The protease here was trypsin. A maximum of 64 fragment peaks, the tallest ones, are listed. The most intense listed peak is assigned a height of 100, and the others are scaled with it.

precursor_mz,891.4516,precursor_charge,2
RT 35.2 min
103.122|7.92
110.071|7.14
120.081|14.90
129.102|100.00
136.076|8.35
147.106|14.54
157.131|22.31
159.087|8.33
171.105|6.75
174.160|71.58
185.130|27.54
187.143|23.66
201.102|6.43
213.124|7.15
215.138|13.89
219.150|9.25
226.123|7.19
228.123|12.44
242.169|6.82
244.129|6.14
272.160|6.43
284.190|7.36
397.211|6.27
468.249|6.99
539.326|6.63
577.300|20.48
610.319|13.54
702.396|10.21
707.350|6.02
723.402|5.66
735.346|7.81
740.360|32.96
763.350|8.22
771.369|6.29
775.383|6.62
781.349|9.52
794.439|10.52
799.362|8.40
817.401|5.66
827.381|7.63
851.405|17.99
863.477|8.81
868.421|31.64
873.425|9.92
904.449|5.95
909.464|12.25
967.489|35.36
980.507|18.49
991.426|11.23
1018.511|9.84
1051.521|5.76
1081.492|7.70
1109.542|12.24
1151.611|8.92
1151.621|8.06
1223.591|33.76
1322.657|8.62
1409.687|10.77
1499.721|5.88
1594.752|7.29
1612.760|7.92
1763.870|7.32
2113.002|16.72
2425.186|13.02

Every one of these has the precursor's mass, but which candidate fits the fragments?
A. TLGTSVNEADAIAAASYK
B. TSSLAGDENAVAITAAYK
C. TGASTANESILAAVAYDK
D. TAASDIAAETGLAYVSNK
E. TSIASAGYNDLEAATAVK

A. b and y ions with a match: 14 for A, 1 for B, 0 for C, 3 for D and 2 for E.

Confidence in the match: 99%
Peak identities: 129.102 is y1-18 | 136.076 is imm. Y | 187.143 is a2 | 215.138 is b2 | 272.160 is b3 | 397.211 is y3 | 468.249 is y4 | 610.319 is y6 | 723.402 is y7 | 775.383 is y16-18^2+ | 794.439 is y8 | 873.425 is b9 | 909.464 is y9 | 980.507 is y10 | 1109.542 is y11 | 1223.591 is y12 | 1322.657 is y13 | 1409.687 is y14